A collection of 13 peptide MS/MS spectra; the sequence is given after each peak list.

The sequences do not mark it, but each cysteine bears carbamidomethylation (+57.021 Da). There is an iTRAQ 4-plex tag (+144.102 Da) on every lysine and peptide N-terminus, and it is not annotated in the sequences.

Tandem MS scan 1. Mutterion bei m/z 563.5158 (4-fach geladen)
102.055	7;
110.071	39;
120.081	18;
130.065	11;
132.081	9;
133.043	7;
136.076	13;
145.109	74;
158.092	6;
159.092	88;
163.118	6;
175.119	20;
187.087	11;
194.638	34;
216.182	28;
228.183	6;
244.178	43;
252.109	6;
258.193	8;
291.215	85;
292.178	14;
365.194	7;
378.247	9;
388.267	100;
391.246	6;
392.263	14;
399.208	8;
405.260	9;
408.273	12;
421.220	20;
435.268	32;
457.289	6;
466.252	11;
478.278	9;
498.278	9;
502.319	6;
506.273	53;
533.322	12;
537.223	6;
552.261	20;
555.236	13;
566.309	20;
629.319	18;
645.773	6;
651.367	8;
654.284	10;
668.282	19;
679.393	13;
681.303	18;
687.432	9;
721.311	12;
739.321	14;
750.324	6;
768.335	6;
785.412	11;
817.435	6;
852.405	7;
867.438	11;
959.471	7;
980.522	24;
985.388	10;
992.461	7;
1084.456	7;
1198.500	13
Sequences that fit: {"FEMESCGVNHVEGGWPK": "near certain"}
Mods: only the fixed ones; Chemical formula: C93[13C]6H147N25[15N]2O29S2; Residues the ladder does not order: C6-G7, E12-W15
Peak identities:
y1 +K	291.215
y2 +P	388.267
y2^2	194.638
y6	817.435
b1 +F	292.178
b2 +E	421.220
b3 +M	552.261
b4 +E	681.303
b5 +S	768.335
b7 +CG	985.388
b8 +V	1084.456
b9 +N	1198.500
b10^2 +H	668.282
b5-H2O	750.324
internal NH	252.109
immonium E	102.055
immonium H	110.071
immonium F	120.081
immonium C(cam)	133.043
immonium W	159.092
tag ion	145.109

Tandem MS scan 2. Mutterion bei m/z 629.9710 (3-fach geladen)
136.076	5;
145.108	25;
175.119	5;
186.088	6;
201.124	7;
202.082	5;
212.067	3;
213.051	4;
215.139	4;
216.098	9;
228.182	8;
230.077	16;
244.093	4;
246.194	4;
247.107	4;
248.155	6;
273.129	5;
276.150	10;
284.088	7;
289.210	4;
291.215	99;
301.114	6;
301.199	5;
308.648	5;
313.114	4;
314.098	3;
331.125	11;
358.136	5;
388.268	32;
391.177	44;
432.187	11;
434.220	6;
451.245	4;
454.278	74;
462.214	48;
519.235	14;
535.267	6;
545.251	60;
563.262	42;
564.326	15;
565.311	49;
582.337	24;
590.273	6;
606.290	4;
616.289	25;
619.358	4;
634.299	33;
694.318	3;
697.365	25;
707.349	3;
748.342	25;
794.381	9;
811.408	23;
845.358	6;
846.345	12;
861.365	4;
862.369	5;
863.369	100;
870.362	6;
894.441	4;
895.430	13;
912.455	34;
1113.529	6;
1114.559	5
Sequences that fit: {"MDATANDITNDQYK": "near certain"}
Mods: only the fixed ones; Chemical formula: C73[13C]6H126N20[15N]2O29S; Residues the ladder does not order: none
Peak identities:
y1 +K	291.215
y2 +Y	454.278
y3 +Q	582.337
y4 +D	697.365
y5 +N	811.408
y6 +T	912.455
b1 +M	276.150
b2 +D	391.177
b3 +A	462.214
b4 +T	563.262
b5 +A	634.299
b6 +N	748.342
b7 +D	863.369
y3-H2O	564.326
y3-NH3	565.311
y5-NH3	794.381
y6-H2O	894.441
y6-NH3	895.430
b4-H2O	545.251
b5-H2O	616.289
b7-H2O	845.358
b7-NH3	846.345
a1	248.155
a3	434.220
a4	535.267
internal AN	186.088
internal ND-CO	202.082
internal IT	215.139
internal TN	216.098
internal ND	230.077
internal DQ	244.093
internal AND	301.114
internal TND-H2O	313.114
internal TND	331.125
internal NDQ	358.136
immonium Y	136.076
tag ion	145.108

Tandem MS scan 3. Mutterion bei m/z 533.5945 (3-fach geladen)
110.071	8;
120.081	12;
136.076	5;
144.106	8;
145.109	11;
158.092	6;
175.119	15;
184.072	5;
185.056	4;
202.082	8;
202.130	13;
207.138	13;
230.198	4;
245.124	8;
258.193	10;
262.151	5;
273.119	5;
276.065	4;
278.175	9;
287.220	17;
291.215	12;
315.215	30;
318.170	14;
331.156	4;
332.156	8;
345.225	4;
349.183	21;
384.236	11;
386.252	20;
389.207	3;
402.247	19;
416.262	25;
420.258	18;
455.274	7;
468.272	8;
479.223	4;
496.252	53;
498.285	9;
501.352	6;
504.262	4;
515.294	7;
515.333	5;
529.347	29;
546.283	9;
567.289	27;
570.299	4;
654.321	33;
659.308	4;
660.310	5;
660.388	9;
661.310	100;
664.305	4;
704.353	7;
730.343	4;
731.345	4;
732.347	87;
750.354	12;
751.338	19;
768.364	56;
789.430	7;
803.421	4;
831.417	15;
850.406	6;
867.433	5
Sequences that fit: {"LQCDAVNSAFSSR": "near certain"}
Mods: only the fixed ones; Chemical formula: C63[13C]3H107N20[15N]O23S; Residues the ladder does not order: none
Peak identities:
y1 +R	175.119
y2 +S	262.151
y3 +S	349.183
y4 +F	496.252
y5 +A	567.289
y6 +S	654.321
y7 +N	768.364
y8 +V	867.433
b1 +L	258.193
b2 +Q	386.252
b3 +C	546.283
b4 +D	661.310
b5 +A	732.347
b6 +V	831.417
y1-NH3	158.092
y2-NH3	245.124
y3-NH3	332.156
y4-NH3	479.223
y7-H2O	750.354
y7-NH3	751.338
y8-NH3	850.406
a1	230.198
a5	704.353
a6	803.421
internal NS-H2O	184.072
internal NS	202.082
internal NSA	273.119
internal CD	276.065
immonium F	120.081
tag ion	145.109

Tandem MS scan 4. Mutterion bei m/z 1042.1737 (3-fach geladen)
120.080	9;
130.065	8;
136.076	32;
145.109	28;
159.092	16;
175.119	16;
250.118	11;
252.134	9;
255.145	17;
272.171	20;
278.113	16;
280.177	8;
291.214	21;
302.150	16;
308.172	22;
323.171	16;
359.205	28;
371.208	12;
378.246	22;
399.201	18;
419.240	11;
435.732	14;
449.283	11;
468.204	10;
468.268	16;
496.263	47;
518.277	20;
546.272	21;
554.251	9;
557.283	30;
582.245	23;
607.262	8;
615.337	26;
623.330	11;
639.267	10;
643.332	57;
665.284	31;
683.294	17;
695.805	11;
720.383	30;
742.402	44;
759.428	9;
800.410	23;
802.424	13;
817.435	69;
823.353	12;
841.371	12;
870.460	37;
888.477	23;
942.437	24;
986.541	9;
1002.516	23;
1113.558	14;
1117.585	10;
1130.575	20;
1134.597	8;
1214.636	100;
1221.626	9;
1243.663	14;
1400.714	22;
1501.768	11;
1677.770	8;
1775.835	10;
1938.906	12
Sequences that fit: {"VDHFVQWGVDNYNYLQNAPPGFFPR": "near certain"}
Mods: only the fixed ones; Chemical formula: C145[13C]3H202N37[15N]O38; Residues the ladder does not order: V1-D2, W7-G8, V9-Y14, G21-F22
Peak identities:
y1 +R	175.119
y2 +P	272.171
y3 +F	419.240
y5 +GF	623.330
y6 +P	720.383
y7 +P	817.435
y8 +A	888.477
y9 +N	1002.516
y10 +Q	1130.575
y11 +L	1243.663
b2 +VD	359.205
b3 +H	496.263
b4 +F	643.332
b5 +V	742.402
b6 +Q	870.460
b6^2	435.732
b8 +WG	1113.558
b8^2	557.283
y2-NH3	255.145
y7-NH3	800.410
a3	468.268
a4	615.337
internal NY-CO	250.118
internal PPG	252.134
internal NY	278.113
internal PGF	302.150
internal APPG	323.171
internal PPGF	399.201
internal PPGFF	546.272
immonium F	120.080
immonium Y	136.076
immonium W	159.092
tag ion	145.109

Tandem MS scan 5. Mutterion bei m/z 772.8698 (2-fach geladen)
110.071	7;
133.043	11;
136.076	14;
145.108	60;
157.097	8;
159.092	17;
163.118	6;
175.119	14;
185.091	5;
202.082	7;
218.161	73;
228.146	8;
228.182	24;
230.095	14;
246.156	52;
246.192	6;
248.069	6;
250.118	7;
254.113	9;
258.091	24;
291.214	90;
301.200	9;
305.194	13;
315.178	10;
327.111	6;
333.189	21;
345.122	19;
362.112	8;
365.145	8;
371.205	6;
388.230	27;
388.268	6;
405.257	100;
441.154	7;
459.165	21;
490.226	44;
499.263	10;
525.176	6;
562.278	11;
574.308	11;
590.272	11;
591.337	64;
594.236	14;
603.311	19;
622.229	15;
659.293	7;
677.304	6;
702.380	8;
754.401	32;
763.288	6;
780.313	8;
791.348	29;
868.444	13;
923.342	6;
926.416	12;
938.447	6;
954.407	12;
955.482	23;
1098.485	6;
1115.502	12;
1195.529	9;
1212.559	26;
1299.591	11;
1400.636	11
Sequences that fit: {"TSPCSNYWNK": "near certain"}
Mods: only the fixed ones; Chemical formula: C62[13C]6H101N17[15N]2O20S; Residues the ladder does not order: none
Peak identities:
y1 +K	291.214
y2 +N	405.257
y3 +W	591.337
y4 +Y	754.401
y5 +N	868.444
y6 +S	955.482
y7 +C	1115.502
y8 +P	1212.559
y9 +S	1299.591
b1 +T	246.156
b2 +S	333.189
b4 +PC	590.272
b5 +S	677.304
b6 +N	791.348
b7 +Y	954.407
y2-NH3	388.230
y3-NH3	574.308
y6-NH3	938.447
y7-NH3	1098.485
y8-NH3	1195.529
b2-H2O	315.178
b5-H2O	659.293
a1	218.161
a2	305.194
a4	562.278
a7	926.416
internal SP-CO	157.097
internal SP	185.091
internal SN	202.082
internal PC-CO	230.095
internal CS	248.069
internal PC	258.091
internal SPC-H2O	327.111
internal SPC	345.122
internal CSN	362.112
internal SNY	365.145
internal PCSN	459.165
internal CSNY	525.176
internal PCSNY	622.229
immonium C(cam)	133.043
immonium Y	136.076
immonium W	159.092
tag ion	145.108

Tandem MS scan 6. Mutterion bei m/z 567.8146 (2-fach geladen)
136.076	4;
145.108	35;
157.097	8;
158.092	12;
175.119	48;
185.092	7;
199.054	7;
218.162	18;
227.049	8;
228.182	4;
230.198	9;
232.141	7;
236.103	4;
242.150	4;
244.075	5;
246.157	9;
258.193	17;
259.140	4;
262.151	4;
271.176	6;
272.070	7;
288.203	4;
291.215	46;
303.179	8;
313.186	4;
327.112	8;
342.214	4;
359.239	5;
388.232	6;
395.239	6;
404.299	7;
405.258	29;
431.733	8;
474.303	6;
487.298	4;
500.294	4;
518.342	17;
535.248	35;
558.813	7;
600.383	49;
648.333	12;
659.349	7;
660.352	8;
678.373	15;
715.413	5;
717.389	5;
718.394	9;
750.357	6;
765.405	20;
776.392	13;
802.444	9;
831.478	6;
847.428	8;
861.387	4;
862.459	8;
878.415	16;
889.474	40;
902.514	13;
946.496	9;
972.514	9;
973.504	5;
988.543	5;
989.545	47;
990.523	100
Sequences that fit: {"TSSDLQALR": "near certain"}
Mods: only the fixed ones; Chemical formula: C44[13C]3H83N14[15N]O17; Residues the ladder does not order: none
Peak identities:
y1 +R	175.119
y2 +L	288.203
y3 +A	359.239
y4 +Q	487.298
y5 +L	600.383
y6 +D	715.413
y7 +S	802.444
y8 +S	889.474
b1 +T	246.157
b4 +SSD	535.248
b5 +L	648.333
b6 +Q	776.392
b7 +A	847.428
y1-NH3	158.092
y2-NH3	271.176
y3-NH3	342.214
a1	218.162
precursor-H2O^2	558.813
internal LQA	313.186
tag ion	145.108

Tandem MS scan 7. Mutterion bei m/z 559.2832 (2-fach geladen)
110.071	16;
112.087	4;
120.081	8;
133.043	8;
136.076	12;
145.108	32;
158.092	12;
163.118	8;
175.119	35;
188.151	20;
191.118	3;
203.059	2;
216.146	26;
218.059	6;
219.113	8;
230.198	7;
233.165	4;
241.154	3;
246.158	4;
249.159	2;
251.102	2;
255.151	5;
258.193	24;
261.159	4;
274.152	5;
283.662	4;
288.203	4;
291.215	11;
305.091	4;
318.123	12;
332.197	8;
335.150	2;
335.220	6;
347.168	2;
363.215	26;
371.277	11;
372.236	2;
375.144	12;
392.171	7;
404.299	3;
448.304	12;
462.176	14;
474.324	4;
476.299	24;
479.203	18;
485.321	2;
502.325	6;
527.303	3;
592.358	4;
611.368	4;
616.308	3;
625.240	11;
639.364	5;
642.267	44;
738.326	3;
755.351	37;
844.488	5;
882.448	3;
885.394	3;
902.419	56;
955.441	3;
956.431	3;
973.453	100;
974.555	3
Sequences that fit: {"AFLYSGCR": "near certain"}
Mods: only the fixed ones; Chemical formula: C47[13C]3H76N13[15N]O13S; Residues the ladder does not order: none
Peak identities:
y1 +R	175.119
y2 +C	335.150
y3 +G	392.171
y4 +S	479.203
y5 +Y	642.267
y6 +L	755.351
y7 +F	902.419
b1 +A	216.146
b2 +F	363.215
b3 +L	476.299
b4 +Y	639.364
y1-NH3	158.092
y2-NH3	318.123
y3-NH3	375.144
y4-NH3	462.176
y5-NH3	625.240
y6-NH3	738.326
y7-NH3	885.394
a1	188.151
a2	335.220
a3	448.304
a4	611.368
internal GC	218.059
internal FL-CO	233.165
internal YS	251.102
internal FL	261.159
internal SGC	305.091
immonium R-NH3	112.087
immonium F	120.081
immonium C(cam)	133.043
immonium Y	136.076
tag ion	145.108

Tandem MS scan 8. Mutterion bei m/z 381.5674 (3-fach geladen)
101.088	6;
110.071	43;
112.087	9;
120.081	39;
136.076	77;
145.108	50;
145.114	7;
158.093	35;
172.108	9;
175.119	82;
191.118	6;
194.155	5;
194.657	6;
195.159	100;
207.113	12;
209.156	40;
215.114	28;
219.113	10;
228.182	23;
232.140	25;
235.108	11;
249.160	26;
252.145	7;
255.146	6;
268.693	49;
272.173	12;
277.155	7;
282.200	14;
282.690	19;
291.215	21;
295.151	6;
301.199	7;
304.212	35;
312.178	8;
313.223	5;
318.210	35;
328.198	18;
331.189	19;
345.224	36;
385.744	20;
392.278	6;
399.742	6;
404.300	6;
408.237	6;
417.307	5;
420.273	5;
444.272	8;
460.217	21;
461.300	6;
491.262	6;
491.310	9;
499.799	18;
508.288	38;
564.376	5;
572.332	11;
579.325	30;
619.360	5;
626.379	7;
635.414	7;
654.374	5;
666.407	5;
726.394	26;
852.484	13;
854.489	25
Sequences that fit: {"KFAYLGR": "near certain"}
Mods: only the fixed ones; Chemical formula: C49[13C]6H87N13[15N]2O11; Residues the ladder does not order: none
Peak identities:
y1 +R	175.119
y2 +G	232.140
y3 +L	345.224
y4 +Y	508.288
y5 +A	579.325
y6 +F	726.394
b1 +K	417.307
b1^2	209.156
b2 +F	564.376
b2^2	282.690
b3 +A	635.414
b3^2	318.210
b4^2 +Y	399.742
y1-NH3	158.093
y2-NH3	215.114
y3-NH3	328.198
y4-NH3	491.262
internal FA-CO	191.118
internal AY-CO	207.113
internal FA	219.113
internal AY	235.108
internal YL-CO	249.160
internal YL	277.155
immonium R-NH3	112.087
immonium F	120.081
immonium Y	136.076
tag ion	145.108

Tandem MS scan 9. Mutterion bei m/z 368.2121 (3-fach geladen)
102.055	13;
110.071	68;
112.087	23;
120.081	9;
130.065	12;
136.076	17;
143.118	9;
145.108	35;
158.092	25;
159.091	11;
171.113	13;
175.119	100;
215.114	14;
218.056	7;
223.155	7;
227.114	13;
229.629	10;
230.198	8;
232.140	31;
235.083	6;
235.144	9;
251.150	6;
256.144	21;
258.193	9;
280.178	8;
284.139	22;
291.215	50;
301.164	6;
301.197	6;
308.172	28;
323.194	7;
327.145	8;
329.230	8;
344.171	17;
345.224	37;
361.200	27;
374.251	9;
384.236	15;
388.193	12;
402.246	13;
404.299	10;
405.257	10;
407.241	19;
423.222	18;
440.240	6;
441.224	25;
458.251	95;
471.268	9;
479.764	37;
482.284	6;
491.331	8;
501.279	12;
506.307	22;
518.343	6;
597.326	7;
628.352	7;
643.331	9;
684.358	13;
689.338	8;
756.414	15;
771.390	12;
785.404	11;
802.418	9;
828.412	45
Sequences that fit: {"LGSSRPWR": "near certain"}
Mods: only the fixed ones; Chemical formula: C46[13C]3H79N16[15N]O12; Residues the ladder does not order: G2-S3, S4-R5
Peak identities:
y1 +R	175.119
y2 +W	361.200
y3 +P	458.251
y3^2	229.629
y7^2	423.222
b1 +L	258.193
b3 +GS	402.246
b5^2 +SR	323.194
y1-NH3	158.092
y2-NH3	344.171
y3-H2O	440.240
y3-NH3	441.224
y4-NH3	597.326
y5-NH3	684.358
y6-NH3	771.390
y7-NH3	828.412
b3-H2O	384.236
b4-H2O	471.268
b5-NH3	628.352
a1	230.198
a3	374.251
internal PW-CO	256.144
internal PW	284.139
internal GSSR	388.193
immonium R-NH3	112.087
immonium W	159.091
tag ion	145.108

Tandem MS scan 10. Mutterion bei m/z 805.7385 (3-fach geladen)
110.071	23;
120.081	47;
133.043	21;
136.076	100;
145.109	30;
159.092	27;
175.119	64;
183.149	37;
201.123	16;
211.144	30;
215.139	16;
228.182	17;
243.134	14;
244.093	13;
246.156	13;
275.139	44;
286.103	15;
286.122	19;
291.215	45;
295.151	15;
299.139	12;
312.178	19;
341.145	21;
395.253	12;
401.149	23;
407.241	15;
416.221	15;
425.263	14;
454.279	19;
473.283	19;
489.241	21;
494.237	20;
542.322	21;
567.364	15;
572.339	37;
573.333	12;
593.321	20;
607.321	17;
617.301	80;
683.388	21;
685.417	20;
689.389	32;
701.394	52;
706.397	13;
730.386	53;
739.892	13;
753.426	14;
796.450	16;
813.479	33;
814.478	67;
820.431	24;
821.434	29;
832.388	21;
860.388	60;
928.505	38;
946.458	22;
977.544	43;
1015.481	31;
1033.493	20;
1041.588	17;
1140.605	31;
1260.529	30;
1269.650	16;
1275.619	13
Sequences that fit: {"SQEQITDSLEYYLEVNIAR": "near certain"}
Mods: only the fixed ones; Chemical formula: C103[13C]3H167N26[15N]O37; Residues the ladder does not order: S1-E3, T6-D7, E14-V15, N16-I17
Peak identities:
y1 +R	175.119
y2 +A	246.156
y4 +NI	473.283
y6 +EV	701.394
y7 +L	814.478
y8 +Y	977.544
y9 +Y	1140.605
y10 +E	1269.650
b3 +SQE	489.241
b4 +Q	617.301
b5 +I	730.386
b7 +TD	946.458
b8 +S	1033.493
b10 +LE	1275.619
y6-H2O	683.388
b8-H2O	1015.481
immonium Y	136.076
tag ion	145.109

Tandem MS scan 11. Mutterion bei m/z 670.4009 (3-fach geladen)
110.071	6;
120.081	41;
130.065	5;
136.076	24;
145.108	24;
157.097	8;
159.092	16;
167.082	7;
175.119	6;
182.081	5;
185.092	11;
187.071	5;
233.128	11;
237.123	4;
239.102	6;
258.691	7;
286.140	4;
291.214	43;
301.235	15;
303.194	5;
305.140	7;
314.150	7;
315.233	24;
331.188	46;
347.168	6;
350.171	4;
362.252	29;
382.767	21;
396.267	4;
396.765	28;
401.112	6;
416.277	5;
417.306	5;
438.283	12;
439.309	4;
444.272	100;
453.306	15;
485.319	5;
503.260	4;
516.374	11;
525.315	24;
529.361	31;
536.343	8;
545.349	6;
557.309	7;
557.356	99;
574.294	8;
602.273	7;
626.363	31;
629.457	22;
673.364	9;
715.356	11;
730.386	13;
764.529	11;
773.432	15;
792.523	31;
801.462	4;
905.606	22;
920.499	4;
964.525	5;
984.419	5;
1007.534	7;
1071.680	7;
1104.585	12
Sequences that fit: {"KVLYLPSFFTYAK": "near certain"}
Mods: only the fixed ones; Chemical formula: C92[13C]9H153N18[15N]3O21; Residues the ladder does not order: none
Peak identities:
y1 +K	291.214
y2 +A	362.252
y3 +Y	525.315
y4 +T	626.363
y5 +F	773.432
y6 +F	920.499
y7 +S	1007.534
y8 +P	1104.585
b1 +K	417.306
b2 +V	516.374
b2^2	258.691
b3 +L	629.457
b3^2	315.233
b4 +Y	792.523
b4^2	396.765
b5 +L	905.606
b5^2	453.306
b7^2 +PS	545.349
b7-H2O	1071.680
b7-H2O^2	536.343
a4	764.529
internal PS-CO	157.097
internal PS-H2O	167.082
internal PS	185.092
immonium F	120.081
immonium Y	136.076
tag ion	145.108

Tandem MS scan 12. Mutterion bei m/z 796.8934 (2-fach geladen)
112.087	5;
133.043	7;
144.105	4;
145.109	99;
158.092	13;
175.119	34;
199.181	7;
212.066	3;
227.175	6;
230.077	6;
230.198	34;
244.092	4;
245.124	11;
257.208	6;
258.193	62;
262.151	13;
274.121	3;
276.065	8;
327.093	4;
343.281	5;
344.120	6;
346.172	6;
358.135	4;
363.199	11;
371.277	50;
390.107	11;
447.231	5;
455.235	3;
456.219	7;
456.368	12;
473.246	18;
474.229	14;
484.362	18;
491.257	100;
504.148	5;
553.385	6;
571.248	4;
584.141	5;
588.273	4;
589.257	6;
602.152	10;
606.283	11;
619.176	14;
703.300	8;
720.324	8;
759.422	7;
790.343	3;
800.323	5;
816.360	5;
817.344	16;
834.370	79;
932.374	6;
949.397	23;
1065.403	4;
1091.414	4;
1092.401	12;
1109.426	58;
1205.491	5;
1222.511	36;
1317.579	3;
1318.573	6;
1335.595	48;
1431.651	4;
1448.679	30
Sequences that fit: {"ILICDNNDQTSR": "near certain"}
Mods: only the fixed ones; Chemical formula: C61[13C]3H109N20[15N]O24S; Residues the ladder does not order: none
Peak identities:
y1 +R	175.119
y2 +S	262.151
y3 +T	363.199
y4 +Q	491.257
y5 +D	606.283
y6 +N	720.324
y7 +N	834.370
y8 +D	949.397
y9 +C	1109.426
y10 +I	1222.511
y11 +L	1335.595
b1 +I	258.193
b2 +L	371.277
b3 +I	484.362
b5 +CD	759.422
y1-NH3	158.092
y2-NH3	245.124
y3-NH3	346.172
y4-H2O	473.246
y4-NH3	474.229
y5-H2O	588.273
y5-NH3	589.257
y6-NH3	703.300
y7-H2O	816.360
y7-NH3	817.344
y8-NH3	932.374
y9-H2O	1091.414
y9-NH3	1092.401
y10-NH3	1205.491
y11-H2O	1317.579
y11-NH3	1318.573
a1	230.198
a2	343.281
a3	456.368
internal LI-CO	199.181
internal LI	227.175
internal DN	230.077
internal DQ	244.092
internal IC	274.121
internal CD	276.065
internal DNN	344.120
internal NDQ	358.135
internal CDN	390.107
internal CDNN	504.148
immonium R-NH3	112.087
immonium C(cam)	133.043
tag ion	145.109

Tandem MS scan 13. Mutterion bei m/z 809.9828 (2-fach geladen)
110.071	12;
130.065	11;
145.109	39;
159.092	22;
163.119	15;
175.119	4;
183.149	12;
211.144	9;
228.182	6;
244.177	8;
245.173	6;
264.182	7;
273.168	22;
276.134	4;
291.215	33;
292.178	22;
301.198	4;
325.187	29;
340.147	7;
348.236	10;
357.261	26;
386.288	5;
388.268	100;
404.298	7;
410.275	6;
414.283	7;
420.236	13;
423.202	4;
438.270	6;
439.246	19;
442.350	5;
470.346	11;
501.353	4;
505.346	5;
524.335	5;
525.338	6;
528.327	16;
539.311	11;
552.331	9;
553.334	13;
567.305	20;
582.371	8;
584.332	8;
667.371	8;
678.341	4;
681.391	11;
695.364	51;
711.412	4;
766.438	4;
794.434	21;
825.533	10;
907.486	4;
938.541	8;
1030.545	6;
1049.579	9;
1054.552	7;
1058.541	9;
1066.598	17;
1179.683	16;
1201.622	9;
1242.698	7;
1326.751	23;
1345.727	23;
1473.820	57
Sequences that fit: {"QFFQVPLNIPK": "near certain"}
Mods: only the fixed ones; Chemical formula: C73[13C]6H123N17[15N]2O17; Residues the ladder does not order: P6-N8
Peak identities:
y1 +K	291.215
y2 +P	388.268
y3 +I	501.353
y6 +PLN	825.533
b1 +Q	273.168
b2 +F	420.236
b3 +F	567.305
b4 +Q	695.364
b5 +V	794.434
b4-NH3	678.341
a1	245.173
a3	539.311
a4	667.371
a5	766.438
internal QVP	325.187
internal FFQ	423.202
internal QVPL	438.270
tag ion	145.109

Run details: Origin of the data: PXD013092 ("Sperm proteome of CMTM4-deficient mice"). The biological material was derived from Mus musculus. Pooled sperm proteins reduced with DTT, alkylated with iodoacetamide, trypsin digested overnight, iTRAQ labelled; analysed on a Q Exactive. Recorded for this sample: material: sperm; itraq mix: Cmtm4 knockout and wild type. Digest: trypsin. The mass spectrometer used for acquisition was Q Exactive.